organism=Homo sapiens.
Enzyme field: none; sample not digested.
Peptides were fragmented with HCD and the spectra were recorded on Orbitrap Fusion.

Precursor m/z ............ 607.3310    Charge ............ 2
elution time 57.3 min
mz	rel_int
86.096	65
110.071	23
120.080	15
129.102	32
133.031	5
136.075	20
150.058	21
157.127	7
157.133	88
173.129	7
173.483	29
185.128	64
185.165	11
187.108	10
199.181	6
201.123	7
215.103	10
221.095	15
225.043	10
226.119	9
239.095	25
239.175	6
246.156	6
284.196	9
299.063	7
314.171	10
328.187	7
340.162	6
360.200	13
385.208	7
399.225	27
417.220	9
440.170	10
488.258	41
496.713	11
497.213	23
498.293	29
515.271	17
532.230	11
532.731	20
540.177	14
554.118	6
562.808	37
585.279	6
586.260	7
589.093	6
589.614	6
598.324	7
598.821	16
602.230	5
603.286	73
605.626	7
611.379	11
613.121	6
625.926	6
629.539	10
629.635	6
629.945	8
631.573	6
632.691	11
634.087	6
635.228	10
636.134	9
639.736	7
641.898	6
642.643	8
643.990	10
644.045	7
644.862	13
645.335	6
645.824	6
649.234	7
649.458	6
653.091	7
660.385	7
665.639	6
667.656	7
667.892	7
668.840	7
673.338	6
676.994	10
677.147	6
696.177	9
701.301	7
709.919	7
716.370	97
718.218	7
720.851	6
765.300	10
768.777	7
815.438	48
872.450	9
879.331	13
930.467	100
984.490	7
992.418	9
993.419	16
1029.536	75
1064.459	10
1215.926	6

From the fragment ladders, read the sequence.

The precursor, m/z 607.3310 with charge state 2+, has neutral mass 1212.647 Da.

We read the y series from the C-terminus, starting from water plus a proton (19.018):
y2 246.156: +227.138 = a gap that could be A + R, or L/I + N, or Q + V
y3 360.200: +114.044 = N
y4 488.258: +128.058 = Q
y5 603.286: +115.028 = D
y6 716.370: +113.084 = L/I
y7 815.438: +99.068 = V
y8 930.467: +115.029 = D
y9 1029.536: +99.069 = V
The whole peptide (MH+) lies 184.12 above the last y ion, matching a gap that could be A + L/I

Here is the b series, read from the N-terminus and starting from a proton (1.007):
b2 185.128: +184.121 = a gap that could be A + L/I
b3 284.196: +99.068 = V
b4 399.225: +115.029 = D
b5 498.293: +99.068 = V
b6 611.379: +113.086 = L/I

The steps fix [184.121]VDVLDQN[227.138], where a mass stands for residues that they leave open. Mass does not tell L from I, so L stands for either.

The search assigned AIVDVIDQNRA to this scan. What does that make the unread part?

Gap 184.121 -> AI (184.121)
Gap 227.138 -> RA (227.138)
Peptide mass: 1212.646 Da (calculated).

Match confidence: high
Interpreted peaks: 246.16 [y2 +RA] | 360.20 [y3 +N] | 488.26 [y4 +Q] | 603.29 [y5 +D] | 716.37 [y6 +I] | 815.44 [y7 +V] | 930.47 [y8 +D] | 1029.54 [y9 +V] | 515.27 [y9²⁺] | 185.13 [b2 +AI] | 284.20 [b3 +V] | 399.23 [b4 +D] | 498.29 [b5 +V] | 611.38 [b6 +I] | 562.81 [b10²⁺] | 585.28 [y5-H2O] | 586.26 [y5-NH3] | 157.13 [a2] | 598.32 [precursor-H2O²⁺] | 598.82 [precursor-NH3²⁺] | 187.11 [int(VD-CO)] | 215.10 [int(VD)] | 314.17 [int(VDV)] | 328.19 [int(IVD)] | 86.10 [immonium L/I]